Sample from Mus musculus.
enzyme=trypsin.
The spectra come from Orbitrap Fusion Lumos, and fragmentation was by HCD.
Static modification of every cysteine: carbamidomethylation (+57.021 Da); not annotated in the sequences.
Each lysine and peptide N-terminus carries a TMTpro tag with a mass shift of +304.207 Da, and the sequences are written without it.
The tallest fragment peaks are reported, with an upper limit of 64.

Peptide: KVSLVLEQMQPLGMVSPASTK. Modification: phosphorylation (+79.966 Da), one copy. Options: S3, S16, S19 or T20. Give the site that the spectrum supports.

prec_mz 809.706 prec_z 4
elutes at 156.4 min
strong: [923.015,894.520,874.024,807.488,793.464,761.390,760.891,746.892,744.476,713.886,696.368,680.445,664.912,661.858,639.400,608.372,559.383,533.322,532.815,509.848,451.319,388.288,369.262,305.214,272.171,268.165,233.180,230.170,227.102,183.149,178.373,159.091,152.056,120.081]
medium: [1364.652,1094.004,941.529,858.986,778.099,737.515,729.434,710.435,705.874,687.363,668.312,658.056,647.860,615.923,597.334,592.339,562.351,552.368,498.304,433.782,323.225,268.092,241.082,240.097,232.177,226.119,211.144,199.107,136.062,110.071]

It sits on S3: KVS(+79.97)LVLEQMQPLGMVSPASTK. It is S3, and not S16, that fits b5^2 at 608.372, b6^2 at 664.912 and b8^2 at 793.464. With the modification on S3 there is a fit to b5^2 at 608.372, b8^2 at 793.464 and y5 at 807.488; with it on S19 there is not. The modification must be on S3, not on T20, to fit b5^2 at 608.372, b8^2 at 793.464 and y5 at 807.488.

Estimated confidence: confident, 99%
Matched peaks: internal PLG = 268.165, cleaved tag = 305.214, b1^2 = 369.262, y1 = 451.319, b4-H3PO4^2 = 509.848, y2 = 552.368, b5-H3PO4^2 = 559.383, b5^2 = 608.372, b6-H3PO4^2 = 615.923, y3 = 639.400, b6^2 = 664.912, b7-H3PO4^2 = 680.445, y4 = 710.435, b7^2 = 729.434, b1 = 737.515, b8-H3PO4^2 = 744.476, b8^2 = 793.464, y5 = 807.488, b9^2 = 858.986, b10-H3PO4^2 = 874.024, y6 = 894.520, b10^2 = 923.015